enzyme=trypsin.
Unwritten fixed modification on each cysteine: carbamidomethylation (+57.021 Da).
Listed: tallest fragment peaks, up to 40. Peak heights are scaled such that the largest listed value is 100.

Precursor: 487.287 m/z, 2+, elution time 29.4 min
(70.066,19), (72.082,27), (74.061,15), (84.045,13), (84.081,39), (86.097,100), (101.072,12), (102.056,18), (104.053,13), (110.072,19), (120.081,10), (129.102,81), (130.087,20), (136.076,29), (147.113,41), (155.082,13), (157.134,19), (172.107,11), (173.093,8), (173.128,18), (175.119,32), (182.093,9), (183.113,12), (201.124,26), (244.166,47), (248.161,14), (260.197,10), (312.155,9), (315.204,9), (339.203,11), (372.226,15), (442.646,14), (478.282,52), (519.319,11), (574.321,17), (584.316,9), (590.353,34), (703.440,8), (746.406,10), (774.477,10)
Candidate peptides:
* QAAIAATVTK, 0.99
Mods: none | Formula: C42H76N12O14 | Calculated mass: 972.5604 Da | Backbone bonds with an ion: 6 of 9 | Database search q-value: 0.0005 | Order taken from the database: Q1-A2, A6-V8
Peak identities: 86.097 (imm. L/I) | 129.102 (y1-H2O) | 478.282 (precursor-H2O^2+) | 147.113 (y1) | 84.081 (imm. K-NH3) | 590.353 (y6) | 72.082 (imm. V) | 130.087 (y1-NH3) | 74.061 (imm. T) | 248.161 (y2) | 84.045 (imm. Q-NH3) | 101.072 (a1) | 519.319 (y5) | 172.107 (a2) | 774.477 (y8) | 182.093 (b2-H2O) | 703.440 (y7)